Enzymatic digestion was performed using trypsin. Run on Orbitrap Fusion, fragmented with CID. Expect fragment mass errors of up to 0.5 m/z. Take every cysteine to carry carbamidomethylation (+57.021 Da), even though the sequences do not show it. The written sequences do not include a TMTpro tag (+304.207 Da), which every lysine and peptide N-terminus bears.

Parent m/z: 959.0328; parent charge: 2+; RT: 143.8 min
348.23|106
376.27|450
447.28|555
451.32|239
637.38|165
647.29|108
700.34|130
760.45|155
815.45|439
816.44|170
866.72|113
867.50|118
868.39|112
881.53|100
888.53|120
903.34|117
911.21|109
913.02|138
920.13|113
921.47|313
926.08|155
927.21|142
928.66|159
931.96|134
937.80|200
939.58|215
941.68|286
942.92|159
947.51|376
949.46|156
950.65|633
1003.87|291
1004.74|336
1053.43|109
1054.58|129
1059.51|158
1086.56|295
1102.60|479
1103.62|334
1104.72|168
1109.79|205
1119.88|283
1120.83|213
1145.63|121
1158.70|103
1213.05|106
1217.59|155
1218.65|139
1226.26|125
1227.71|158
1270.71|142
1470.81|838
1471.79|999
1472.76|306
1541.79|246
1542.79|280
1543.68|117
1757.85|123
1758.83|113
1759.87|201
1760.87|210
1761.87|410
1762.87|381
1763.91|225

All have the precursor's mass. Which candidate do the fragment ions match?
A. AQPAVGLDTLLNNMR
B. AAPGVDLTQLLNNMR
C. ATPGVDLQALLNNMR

Choice B, AAPGVDLTQLLNNMR. Series b and y, matched ions: 6 for A, 13 for B and 6 for C.

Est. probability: 0.99
Fragment annotation:
- a1, 348.23
- b1, 376.27
- b2, 447.28
- y5, 647.29
- b5, 700.34
- y6, 760.45
- b6, 815.45
- b6 iso1, 816.44
- y7, 888.53
- b7, 928.66
- y9, 1102.60
- y9 iso1, 1103.62
- y10, 1217.59
- y10 iso1, 1218.65
- b10, 1270.71
- y13, 1470.81
- y14, 1541.79
- y14 iso1, 1542.79